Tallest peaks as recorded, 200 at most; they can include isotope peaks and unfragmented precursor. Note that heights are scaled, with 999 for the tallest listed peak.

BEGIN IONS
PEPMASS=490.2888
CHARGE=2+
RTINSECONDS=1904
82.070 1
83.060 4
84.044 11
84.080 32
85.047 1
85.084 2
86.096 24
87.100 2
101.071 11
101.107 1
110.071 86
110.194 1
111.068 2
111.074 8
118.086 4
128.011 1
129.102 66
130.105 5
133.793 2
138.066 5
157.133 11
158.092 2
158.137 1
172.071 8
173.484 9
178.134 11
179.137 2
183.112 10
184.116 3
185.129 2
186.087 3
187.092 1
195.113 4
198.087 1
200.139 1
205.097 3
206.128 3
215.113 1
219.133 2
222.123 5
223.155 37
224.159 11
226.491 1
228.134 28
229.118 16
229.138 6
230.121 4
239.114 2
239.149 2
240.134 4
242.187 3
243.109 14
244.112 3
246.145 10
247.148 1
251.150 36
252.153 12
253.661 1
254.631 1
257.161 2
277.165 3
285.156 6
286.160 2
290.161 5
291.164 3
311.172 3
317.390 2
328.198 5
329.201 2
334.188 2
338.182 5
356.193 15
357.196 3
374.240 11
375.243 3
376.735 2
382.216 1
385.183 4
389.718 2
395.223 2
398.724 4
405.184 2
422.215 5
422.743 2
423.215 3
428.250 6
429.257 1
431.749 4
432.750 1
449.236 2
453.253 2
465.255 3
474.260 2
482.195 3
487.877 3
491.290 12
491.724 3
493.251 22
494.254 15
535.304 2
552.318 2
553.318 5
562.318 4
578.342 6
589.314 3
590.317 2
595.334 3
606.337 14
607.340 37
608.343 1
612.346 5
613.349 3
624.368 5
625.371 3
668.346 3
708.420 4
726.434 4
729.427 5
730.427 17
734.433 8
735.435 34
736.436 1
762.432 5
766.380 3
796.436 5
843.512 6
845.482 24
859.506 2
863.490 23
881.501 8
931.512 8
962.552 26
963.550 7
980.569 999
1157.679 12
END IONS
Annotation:
84.044  imm Q-NH3
84.080  imm K-NH3
85.047  imm Q-NH3 iso1
85.084  imm K-NH3 iso1
86.096  imm L/I
87.100  imm L/I iso1
101.071  imm Q
101.107  imm K
110.071  imm H
111.074  imm H iso1
118.086  y1+
223.155  a2+
224.159  a2+ iso1
228.134  y2-H2O+
229.118  y2-NH3+
229.138  y2-H2O+ iso1
230.121  y2-NH3+ iso1
246.145  y2+
247.148  y2+ iso1
251.150  b2+
252.153  b2+ iso1
290.161  b3-H2O+
374.240  y3+
375.243  y3+ iso1
405.184  b4-NH3+
422.215  b4+
422.743  b8-H2O++
423.215  b4+ iso1
431.749  b8++
465.255  a5+
493.251  b5+
494.254  b5+ iso1
578.342  a6+
589.314  b6-NH3+
590.317  b6-NH3+ iso1
606.337  b6+
729.427  y7+
734.433  b7+
Candidates: {"HLGNAIKQV": "98%"}
Mass error: +2.0 ppm
Share of listed intensity explained: 23%
Bond coverage: 6 of 8
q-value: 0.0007
Source protein: Nuclear pore complex protein Nup88 (NUP88, Q99567)
Position in protein: 674-682
Taxon: Homo sapiens
Residues whose order the peaks leave open: H1-L2, G3-N4
Probably mixed in: ALKDPVHTV (2+), giving b2+ 185.129, y2+ 219.133, y3+ 356.193, b4+ 428.250, y5+ 552.318, b6+ 624.368

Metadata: Sample origin: Homo sapiens. The analysis was done without digesting the sample with a protease. Recorded on Orbitrap Fusion.